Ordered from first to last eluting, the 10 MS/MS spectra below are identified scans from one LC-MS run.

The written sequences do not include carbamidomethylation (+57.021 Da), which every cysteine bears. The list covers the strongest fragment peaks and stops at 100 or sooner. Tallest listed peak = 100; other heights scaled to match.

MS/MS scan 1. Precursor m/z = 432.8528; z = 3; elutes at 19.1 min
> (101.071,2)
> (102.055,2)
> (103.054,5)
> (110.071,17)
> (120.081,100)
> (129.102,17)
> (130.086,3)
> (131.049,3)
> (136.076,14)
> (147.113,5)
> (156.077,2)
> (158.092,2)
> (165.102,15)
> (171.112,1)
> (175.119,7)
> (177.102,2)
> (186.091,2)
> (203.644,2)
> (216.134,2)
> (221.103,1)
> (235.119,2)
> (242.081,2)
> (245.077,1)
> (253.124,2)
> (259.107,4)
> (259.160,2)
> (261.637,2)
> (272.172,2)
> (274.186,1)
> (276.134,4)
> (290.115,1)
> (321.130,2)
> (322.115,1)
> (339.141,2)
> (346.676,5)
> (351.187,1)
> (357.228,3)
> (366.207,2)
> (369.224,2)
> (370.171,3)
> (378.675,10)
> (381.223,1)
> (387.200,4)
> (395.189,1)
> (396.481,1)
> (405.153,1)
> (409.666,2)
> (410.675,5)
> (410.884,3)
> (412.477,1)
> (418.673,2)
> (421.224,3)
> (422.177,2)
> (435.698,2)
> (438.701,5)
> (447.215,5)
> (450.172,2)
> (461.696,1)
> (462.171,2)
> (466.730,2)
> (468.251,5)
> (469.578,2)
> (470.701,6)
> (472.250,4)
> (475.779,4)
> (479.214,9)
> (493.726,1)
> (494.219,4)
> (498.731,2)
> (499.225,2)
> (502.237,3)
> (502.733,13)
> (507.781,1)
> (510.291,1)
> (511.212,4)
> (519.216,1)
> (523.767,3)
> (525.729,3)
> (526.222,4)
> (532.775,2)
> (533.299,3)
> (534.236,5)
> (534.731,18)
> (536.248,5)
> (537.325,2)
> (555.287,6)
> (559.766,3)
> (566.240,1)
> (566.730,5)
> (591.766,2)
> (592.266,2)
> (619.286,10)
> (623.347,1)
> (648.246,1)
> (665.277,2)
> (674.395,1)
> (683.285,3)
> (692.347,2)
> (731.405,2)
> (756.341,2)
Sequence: FQSNHM(ox)DM(ox)VR [0.99]
Fragment assignments:
ion	m/z
imm. Q	101.071
imm. H	110.071
imm. F	120.081
y1-17	158.092
y1	175.119
b2-17	259.107
y2	274.186
b2	276.134
int SNH-18	321.130
int SNH	339.141
y6-64^2	378.675
y6^2	410.675
y3	421.224
y4-64	472.250
y8-64^2	479.214
y8^2	511.212
y4	536.248
y9-18^2	566.240
y9-17^2	566.730
y5-64	619.286
y5-18	665.277
y5	683.285
y6-64	756.341
Probable second peptide in the scan: SKGNYDEGFGHRPHK [z=4] - y1 147.113, b2 216.134, y3 381.223, b4 387.200, y4 537.325, y6 731.405

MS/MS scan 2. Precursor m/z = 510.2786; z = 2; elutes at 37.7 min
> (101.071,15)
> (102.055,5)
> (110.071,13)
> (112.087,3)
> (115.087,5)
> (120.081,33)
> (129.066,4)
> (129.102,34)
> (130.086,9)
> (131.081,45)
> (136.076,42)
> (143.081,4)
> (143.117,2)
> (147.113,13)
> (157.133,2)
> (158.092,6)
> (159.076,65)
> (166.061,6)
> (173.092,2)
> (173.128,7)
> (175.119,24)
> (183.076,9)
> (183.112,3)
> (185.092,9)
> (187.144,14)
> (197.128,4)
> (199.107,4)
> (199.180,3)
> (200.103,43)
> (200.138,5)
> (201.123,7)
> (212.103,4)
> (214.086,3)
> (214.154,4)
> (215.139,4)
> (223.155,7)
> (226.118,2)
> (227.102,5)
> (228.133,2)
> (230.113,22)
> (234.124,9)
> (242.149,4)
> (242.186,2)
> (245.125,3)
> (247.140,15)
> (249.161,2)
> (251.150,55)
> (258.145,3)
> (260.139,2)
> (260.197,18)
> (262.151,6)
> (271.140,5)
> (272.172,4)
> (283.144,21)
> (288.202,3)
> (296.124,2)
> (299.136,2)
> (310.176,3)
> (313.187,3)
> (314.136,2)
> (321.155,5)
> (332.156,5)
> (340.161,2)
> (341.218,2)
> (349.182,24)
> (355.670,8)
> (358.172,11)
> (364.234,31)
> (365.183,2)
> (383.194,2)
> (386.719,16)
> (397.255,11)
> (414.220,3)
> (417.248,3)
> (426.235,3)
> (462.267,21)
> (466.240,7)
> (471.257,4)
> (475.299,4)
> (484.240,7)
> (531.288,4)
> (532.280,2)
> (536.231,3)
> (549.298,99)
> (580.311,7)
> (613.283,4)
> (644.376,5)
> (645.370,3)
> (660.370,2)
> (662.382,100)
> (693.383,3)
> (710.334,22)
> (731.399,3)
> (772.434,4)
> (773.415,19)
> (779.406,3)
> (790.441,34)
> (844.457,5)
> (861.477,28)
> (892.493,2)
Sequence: SAAQLSLSSR [0.99]
Fragment assignments:
ion	m/z
imm. Q	101.071
imm. R-17	112.087
int AA-28	115.087
a2	131.081
int AA	143.081
y1-17	158.092
b2	159.076
int LS-28	173.128
y1	175.119
int LS-18	183.112
int AQ	200.103
int LS	201.123
b3-18	212.103
int QL-28	214.154
b3	230.113
int QL	242.149
y2-17	245.125
y2	262.151
int AAQ	271.140
int AQL	313.187
y3-17	332.156
b4-18	340.161
y3	349.182
b4	358.172
y7-18^2	386.719
y4	462.267
b5	471.257
y5-18	531.288
y5	549.298
y6-18	644.376
y6	662.382
y7-18	772.434
y7-17	773.415
y7	790.441
y8-17	844.457
y8	861.477

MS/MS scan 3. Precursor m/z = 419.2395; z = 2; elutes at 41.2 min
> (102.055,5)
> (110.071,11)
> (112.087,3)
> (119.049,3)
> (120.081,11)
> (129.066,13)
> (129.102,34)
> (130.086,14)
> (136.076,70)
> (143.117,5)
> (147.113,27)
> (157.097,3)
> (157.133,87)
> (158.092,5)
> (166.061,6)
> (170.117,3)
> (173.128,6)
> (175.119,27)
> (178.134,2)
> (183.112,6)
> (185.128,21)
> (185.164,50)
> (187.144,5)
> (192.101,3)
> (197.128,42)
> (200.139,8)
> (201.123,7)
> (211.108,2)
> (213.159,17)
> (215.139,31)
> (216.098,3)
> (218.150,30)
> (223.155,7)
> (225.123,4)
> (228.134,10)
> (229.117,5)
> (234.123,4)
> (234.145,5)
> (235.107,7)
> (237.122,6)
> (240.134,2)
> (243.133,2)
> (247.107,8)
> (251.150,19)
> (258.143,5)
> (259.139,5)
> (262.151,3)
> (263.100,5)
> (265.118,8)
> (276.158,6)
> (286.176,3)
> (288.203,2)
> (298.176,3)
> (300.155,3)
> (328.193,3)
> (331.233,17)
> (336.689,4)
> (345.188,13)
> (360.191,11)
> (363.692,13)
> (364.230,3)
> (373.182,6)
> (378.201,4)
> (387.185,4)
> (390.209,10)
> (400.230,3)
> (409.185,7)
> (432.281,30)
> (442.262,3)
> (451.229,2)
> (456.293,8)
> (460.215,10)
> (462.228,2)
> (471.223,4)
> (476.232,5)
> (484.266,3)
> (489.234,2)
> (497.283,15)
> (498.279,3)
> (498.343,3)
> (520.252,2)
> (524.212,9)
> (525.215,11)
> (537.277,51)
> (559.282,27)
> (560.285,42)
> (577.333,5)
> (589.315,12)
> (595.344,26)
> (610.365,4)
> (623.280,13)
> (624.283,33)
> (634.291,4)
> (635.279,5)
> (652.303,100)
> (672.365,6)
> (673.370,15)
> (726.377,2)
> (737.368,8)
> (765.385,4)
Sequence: EIYTLAK [0.98]
Fragment assignments:
ion	m/z
a1	102.055
y1-18	129.102
y1-17	130.086
imm. Y	136.076
y1	147.113
y2-18	200.139
y2-17	201.123
a2	215.139
y2	218.150
b2-18	225.123
b2	243.133
int TLA	286.176
y5^2	298.176
y3	331.233
a3	378.201
y4	432.281
b4-18	489.234
y5-18	577.333
y5	595.344

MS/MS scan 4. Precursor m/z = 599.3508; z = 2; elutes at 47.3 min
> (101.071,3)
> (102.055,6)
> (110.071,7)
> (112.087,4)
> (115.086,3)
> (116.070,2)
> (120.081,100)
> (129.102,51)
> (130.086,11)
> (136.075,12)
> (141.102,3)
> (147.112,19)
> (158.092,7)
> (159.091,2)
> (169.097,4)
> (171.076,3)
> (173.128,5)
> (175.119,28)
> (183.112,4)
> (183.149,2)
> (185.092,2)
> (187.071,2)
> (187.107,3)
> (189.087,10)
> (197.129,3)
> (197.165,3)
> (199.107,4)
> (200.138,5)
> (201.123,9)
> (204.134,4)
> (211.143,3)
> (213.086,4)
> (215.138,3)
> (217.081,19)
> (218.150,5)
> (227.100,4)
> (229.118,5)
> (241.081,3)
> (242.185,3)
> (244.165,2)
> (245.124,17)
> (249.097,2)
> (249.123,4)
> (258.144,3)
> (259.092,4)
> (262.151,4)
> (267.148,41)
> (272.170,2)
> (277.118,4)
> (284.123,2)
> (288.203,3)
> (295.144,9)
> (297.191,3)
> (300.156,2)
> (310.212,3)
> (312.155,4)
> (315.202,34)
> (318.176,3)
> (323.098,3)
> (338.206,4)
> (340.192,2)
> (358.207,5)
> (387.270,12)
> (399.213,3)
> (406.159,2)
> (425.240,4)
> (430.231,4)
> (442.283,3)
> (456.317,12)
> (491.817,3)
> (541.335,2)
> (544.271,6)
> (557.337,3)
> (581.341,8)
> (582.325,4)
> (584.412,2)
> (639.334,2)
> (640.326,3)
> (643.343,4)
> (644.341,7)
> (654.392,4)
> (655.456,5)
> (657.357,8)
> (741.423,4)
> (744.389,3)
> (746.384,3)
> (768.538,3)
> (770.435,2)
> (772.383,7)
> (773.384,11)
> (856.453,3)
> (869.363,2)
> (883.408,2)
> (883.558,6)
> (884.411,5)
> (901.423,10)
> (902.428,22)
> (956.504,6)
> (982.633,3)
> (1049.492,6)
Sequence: KLGELPEINGK [0.90]
Fragment assignments:
ion	m/z
imm. E	102.055
y1-18	129.102
y1-17	130.086
y1	147.112
y2-17	187.107
y2	204.134
b2	242.185
y3	318.176
b5	541.335
y6-18	639.334
y6-17	640.326
y6	657.357
y7	770.435
y9	956.504

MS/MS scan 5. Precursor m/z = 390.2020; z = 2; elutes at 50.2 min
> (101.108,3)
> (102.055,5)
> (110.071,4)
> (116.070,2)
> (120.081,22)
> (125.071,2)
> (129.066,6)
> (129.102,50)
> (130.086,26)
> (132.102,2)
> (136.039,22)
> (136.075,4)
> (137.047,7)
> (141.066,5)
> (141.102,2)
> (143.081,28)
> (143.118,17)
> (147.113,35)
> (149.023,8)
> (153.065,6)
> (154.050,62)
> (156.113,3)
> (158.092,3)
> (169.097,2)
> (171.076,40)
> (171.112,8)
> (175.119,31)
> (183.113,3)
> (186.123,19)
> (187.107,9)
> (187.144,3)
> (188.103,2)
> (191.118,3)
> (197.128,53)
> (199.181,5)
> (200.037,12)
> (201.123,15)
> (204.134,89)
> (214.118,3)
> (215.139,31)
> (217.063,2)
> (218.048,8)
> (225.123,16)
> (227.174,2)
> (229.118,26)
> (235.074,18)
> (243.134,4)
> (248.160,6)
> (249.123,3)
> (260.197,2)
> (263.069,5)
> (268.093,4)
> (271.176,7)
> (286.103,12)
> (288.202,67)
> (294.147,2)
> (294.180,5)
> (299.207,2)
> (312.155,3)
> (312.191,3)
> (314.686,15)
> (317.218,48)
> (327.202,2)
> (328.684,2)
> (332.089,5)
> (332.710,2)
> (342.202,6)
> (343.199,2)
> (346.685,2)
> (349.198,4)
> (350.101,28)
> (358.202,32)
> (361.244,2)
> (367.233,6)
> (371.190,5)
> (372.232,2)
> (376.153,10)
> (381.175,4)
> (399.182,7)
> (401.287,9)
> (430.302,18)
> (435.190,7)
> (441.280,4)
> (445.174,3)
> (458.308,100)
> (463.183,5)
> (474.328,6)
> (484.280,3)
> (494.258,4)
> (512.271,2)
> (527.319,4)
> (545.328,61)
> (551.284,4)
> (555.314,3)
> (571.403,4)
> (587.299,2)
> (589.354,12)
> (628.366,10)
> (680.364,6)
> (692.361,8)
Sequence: SM(ox)DLLGK [0.99]
Fragment assignments:
ion	m/z
imm. K	101.108
y1-18	129.102
y1-17	130.086
y1	147.113
b2-64	171.076
y2-18	186.123
y2-17	187.107
y2	204.134
b2-18	217.063
b2	235.074
b3-64	286.103
y3-18	299.207
y6-64^2	314.686
y3	317.218
b3-18	332.089
int DLL	342.202
y6^2	346.685
b3	350.101
precursor-64^2	358.202
int M(ox)DL	376.153
y4	430.302
a4	435.190
b4-18	445.174
b4	463.183
b5-64	512.271
y5-18	527.319
y5	545.328
y6-64	628.366
y6	692.361

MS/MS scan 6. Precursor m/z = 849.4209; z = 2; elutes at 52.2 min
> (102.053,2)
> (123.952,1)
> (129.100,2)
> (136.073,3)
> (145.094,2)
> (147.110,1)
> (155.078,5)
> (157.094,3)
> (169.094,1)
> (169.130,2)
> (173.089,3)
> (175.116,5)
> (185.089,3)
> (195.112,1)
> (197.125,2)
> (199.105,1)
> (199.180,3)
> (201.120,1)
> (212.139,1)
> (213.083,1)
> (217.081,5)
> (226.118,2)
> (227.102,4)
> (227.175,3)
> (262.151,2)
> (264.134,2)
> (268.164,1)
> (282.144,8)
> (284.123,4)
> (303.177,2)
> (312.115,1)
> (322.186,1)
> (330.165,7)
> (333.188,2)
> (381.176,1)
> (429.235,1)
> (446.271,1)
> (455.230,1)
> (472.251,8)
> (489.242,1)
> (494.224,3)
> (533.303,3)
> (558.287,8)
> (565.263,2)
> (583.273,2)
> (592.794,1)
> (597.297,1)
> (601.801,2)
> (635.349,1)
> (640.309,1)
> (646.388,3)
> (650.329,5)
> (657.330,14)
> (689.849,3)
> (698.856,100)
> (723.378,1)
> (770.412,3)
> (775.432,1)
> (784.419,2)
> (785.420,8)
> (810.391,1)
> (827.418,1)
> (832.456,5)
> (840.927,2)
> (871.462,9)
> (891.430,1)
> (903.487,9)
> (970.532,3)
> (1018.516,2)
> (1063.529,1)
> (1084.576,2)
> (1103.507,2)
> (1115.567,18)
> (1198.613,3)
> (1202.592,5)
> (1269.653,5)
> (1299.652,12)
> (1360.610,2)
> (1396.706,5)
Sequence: ATEPPSPDAGELSLASR [0.99]
Fragment assignments:
ion	m/z
y1	175.116
int PP	195.112
int EP	227.102
y2	262.151
int PPS-18	264.134
int PPS	282.144
b3-18	284.123
y3	333.188
b4-18	381.176
y4	446.271
int PPSPD	494.224
y5	533.303
y11^2	558.287
b6-18	565.263
b6	583.273
y12-18^2	592.794
y12^2	601.801
y6	646.388
y13^2	650.329
y14-18^2	689.849
y14^2	698.856
y7	775.432
y8	832.456
y9	903.487
y10	1018.516
y11	1115.567
y12	1202.592
y13	1299.652
y14	1396.706
Probable second peptide in the scan: SELVANNVTLPAGEQR [z=2] - b2 217.081, y2 303.177, b3 330.165, b4 429.235, y4 489.242, y6 657.330, y7 770.412, y8 871.462, y9 970.532, y10 1084.576, y11 1198.613, y12 1269.653

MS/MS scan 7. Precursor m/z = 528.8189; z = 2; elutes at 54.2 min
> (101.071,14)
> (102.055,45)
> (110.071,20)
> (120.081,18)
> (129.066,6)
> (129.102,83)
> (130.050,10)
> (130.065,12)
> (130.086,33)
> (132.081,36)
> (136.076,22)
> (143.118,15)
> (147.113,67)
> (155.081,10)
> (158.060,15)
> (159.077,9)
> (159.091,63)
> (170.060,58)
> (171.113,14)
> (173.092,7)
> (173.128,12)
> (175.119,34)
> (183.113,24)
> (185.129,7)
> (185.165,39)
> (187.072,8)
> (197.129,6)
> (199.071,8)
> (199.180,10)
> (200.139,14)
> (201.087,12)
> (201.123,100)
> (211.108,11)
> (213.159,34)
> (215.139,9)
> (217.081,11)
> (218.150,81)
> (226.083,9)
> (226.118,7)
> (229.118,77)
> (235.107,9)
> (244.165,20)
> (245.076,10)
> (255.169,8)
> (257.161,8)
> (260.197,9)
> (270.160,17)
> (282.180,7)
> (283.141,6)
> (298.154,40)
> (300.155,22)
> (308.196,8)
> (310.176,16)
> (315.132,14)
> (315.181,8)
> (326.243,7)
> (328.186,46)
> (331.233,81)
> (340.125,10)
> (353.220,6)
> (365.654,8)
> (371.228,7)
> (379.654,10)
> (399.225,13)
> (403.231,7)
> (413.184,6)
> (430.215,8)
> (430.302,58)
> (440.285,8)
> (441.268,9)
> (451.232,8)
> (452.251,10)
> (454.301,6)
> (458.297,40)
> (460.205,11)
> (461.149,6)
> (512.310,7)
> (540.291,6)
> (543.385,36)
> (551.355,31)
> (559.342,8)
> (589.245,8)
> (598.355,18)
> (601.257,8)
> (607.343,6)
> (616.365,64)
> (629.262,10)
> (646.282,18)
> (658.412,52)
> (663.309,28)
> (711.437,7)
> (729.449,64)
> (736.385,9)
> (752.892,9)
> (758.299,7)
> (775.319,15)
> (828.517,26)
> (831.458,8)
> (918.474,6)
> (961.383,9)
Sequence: EVVIGTPTLK [0.99]
Fragment assignments:
ion	m/z
a1	102.055
y1-18	129.102
y1-17	130.086
y1	147.113
a2	201.123
b2-18	211.108
b2	229.118
y2	260.197
int TPT	300.155
b3-18	310.176
b3	328.186
int VIGT	371.228
y4-18	440.285
b4	441.268
y4	458.297
y5	559.342
y6-18	598.355
y6	616.365
y7-18	711.437
y7	729.449
y8	828.517

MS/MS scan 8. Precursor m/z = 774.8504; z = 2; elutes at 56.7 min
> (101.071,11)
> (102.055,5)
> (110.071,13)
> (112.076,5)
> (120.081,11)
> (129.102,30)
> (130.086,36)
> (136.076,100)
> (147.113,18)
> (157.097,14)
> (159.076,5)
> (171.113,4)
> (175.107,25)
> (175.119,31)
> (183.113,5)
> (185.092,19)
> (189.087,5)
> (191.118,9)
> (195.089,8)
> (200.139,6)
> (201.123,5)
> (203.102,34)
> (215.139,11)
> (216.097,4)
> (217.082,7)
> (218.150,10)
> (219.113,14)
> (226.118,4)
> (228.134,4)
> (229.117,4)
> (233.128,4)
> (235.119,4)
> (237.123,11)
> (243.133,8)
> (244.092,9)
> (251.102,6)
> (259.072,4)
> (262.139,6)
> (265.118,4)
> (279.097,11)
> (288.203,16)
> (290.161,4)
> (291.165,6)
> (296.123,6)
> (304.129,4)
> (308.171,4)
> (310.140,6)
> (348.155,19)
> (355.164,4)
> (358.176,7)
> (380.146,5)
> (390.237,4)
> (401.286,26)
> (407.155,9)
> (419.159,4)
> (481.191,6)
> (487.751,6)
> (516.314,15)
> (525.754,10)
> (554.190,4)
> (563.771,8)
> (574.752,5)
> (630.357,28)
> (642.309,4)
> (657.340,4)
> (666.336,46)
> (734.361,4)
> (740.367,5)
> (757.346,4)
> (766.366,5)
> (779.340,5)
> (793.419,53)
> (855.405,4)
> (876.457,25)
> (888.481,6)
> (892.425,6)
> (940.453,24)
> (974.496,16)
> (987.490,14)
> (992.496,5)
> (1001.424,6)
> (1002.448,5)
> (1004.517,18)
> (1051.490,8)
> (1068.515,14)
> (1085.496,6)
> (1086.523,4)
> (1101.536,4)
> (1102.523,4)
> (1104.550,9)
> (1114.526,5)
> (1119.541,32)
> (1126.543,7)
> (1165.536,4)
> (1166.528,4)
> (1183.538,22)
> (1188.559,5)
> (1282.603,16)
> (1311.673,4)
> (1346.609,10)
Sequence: TTYDQM(ox)YNDLLR [0.99]
Fragment assignments:
ion	m/z
imm. Q	101.071
imm. Y	136.076
a2	175.107
y1	175.119
b2-18	185.092
int DL-28	201.123
b2	203.102
int DQ-28	216.097
int DL	229.117
int TY-28	237.123
int DQ	244.092
int YD-28	251.102
int TY	265.118
int YD	279.097
y2	288.203
b3-18	348.155
int TYD	380.146
y3	401.286
int YDQ	407.155
b4	481.191
y4	516.314
y8-18^2	525.754
int YDQM(ox)	554.190
y5	630.357
y6	793.419
y7-64	876.457
y7	940.453
y8-64	1004.517
y8-17	1051.490
y8	1068.515
y9-64	1119.541
y9-18	1165.536
y9	1183.538
y10-64	1282.603
y10	1346.609

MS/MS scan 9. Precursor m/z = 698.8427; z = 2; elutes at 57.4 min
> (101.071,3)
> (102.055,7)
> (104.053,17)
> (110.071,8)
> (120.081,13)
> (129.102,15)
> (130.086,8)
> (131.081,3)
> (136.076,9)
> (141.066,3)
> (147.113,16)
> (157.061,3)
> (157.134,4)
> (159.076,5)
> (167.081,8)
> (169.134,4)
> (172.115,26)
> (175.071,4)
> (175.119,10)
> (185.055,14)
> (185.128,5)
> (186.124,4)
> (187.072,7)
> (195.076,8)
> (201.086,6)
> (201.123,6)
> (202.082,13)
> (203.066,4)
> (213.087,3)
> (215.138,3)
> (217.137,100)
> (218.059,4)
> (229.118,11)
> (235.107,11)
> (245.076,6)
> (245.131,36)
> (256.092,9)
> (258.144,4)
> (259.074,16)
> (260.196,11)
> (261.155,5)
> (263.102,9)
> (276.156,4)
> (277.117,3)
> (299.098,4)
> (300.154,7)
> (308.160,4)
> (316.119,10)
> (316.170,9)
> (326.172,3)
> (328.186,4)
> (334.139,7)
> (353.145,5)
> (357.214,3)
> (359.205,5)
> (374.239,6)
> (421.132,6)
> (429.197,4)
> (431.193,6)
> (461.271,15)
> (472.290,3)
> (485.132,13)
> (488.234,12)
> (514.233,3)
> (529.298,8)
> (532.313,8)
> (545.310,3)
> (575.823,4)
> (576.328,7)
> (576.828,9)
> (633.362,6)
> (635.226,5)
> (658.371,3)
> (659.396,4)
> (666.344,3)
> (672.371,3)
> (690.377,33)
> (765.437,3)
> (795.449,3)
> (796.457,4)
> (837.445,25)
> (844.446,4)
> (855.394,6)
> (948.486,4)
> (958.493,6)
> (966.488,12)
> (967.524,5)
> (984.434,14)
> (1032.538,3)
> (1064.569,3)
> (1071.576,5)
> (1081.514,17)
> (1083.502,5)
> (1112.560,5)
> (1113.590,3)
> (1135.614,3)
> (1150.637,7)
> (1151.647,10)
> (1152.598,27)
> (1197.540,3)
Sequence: MLADEFGTASNIK [0.99]
Fragment assignments:
ion	m/z
imm. E	102.055
imm. M	104.053
imm. F	120.081
y1-18	129.102
y1-17	130.086
int GT-28	131.081
int GT-18	141.066
y1	147.113
int LA-28	157.134
int GT	159.076
int LA	185.128
int AD	187.072
int SN	202.082
a2	217.137
int DE	245.076
b2	245.131
y2	260.196
int EF	277.117
int LAD	300.154
b3	316.170
y3-17	357.214
y3	374.239
int LADE	429.197
b4	431.193
y4	461.271
y5	532.313
y6	633.362
y7-18	672.371
y7	690.377
y8	837.445
y9-18	948.486
y9	966.488
y10	1081.514
Probable second peptide in the scan: DFAAEVVHPGDLK [z=2] - b2 263.102, b3 334.139, y5 529.298, y10 1064.569, y11 1135.614

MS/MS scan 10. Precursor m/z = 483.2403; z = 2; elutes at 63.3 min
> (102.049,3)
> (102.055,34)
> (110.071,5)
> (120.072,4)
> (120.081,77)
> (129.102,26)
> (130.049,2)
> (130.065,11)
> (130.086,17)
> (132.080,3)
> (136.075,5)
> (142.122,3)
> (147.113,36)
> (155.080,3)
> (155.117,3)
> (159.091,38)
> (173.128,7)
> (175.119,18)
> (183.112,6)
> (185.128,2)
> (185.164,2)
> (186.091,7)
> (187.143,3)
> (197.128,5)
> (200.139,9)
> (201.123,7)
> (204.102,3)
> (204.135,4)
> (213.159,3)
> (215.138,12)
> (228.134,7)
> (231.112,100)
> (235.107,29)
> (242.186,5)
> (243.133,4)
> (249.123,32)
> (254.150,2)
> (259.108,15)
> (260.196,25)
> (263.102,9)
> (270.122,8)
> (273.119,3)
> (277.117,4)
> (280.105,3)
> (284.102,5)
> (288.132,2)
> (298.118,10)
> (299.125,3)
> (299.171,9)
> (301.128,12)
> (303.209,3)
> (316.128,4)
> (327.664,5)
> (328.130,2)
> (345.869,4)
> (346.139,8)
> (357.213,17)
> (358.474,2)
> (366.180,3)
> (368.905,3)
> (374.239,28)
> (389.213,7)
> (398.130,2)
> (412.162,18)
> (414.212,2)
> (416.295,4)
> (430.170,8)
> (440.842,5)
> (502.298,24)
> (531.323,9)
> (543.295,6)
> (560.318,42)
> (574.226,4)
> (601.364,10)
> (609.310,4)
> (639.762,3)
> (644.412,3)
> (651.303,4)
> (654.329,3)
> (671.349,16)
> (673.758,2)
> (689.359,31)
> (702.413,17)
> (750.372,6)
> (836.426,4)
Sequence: EFEWNLK [0.99]
Fragment assignments:
ion	m/z
a1	102.055
imm. F	120.081
y1-18	129.102
y1-17	130.086
y1	147.113
imm. W	159.091
int NL-28	200.139
int NL	228.134
y2-18	242.186
a2	249.123
b2-18	259.108
y2	260.196
b2	277.117
int EW-28	288.132
int EW-18	298.118
int WN	301.128
int EW	316.128
y3-17	357.213
y3	374.239
int EWN-18	412.162
int WNL	414.212
int EWN	430.170
y4-17	543.295
y4	560.318
b4-18	574.226
y5-18	671.349
y5	689.359
y6	836.426
Probable second peptide in the scan: DFTVLVDR [z=2] - y1 175.119, b2 263.102, y3 389.213, y4 502.298, y5 601.364, y6 702.413

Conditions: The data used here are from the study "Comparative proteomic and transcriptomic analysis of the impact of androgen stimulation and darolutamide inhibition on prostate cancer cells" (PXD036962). The specimen is from Homo sapiens. Androgen-sensitive VCaP prostate cancer cells were stimulated with the synthetic androgen R1881 and treated with the AR antagonist darolutamide, and profiled by label-free proteomics at two time points. The study compares protein responses with transcript responses to androgen stimulation and AR inhibition. Experimental condition: strain: VCaP; material: prostate cancer cell line. The proteins were cleaved with trypsin. Instrument used: Q Exactive Plus. Fragmentation used: HCD.